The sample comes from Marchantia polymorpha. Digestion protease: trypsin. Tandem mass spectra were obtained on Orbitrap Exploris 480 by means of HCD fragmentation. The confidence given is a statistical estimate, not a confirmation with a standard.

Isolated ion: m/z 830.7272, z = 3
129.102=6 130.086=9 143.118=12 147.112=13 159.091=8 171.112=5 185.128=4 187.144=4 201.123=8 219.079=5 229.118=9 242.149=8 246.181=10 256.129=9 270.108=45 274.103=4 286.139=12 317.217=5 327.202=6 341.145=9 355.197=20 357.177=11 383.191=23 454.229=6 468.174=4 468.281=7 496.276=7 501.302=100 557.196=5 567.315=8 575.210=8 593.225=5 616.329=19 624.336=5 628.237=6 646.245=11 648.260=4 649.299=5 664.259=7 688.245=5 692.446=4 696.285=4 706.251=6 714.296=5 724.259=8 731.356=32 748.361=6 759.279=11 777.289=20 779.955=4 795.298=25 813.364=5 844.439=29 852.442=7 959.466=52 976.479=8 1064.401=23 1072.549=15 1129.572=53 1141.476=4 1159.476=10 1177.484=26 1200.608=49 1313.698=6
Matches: {"MSEGSTMAPGDLIAGLDLDDPSAVK": "high"}
PTMs: none
Backbone bonds with an ion: 17 of 24
Species: Marchantia polymorpha
Measured neutral mass: 2489.160 Da
Peaks accounted for:
501.302	y5
1129.572	y11
959.466	y9
1200.608	y12
270.108	int PGD
731.356	y7
844.439	y8
1177.484	b12
795.298	b8
1064.401	b11
383.191	int PGDL
355.197	int PSAV
777.289	b8-H2O
616.329	y6
1072.549	y10
147.112	y1
286.139	int GDL
143.118	int GL-CO
357.177	y7-H2O^2+
1159.476	b12-H2O
246.181	y2
130.086	y1-NH3
229.118	int DL
341.145	int APGD
256.129	int PSA
567.315	int PGDLIA
201.123	int DL-CO
242.149	y5-H2O^2+
724.259	b7
575.210	b6-H2O
496.276	int PGDLI
1313.698	y13
706.251	b7-H2O
129.102	y1-H2O
317.217	y3
219.079	b2
171.112	int GL
593.225	b6
185.128	int IA
274.103	int SEG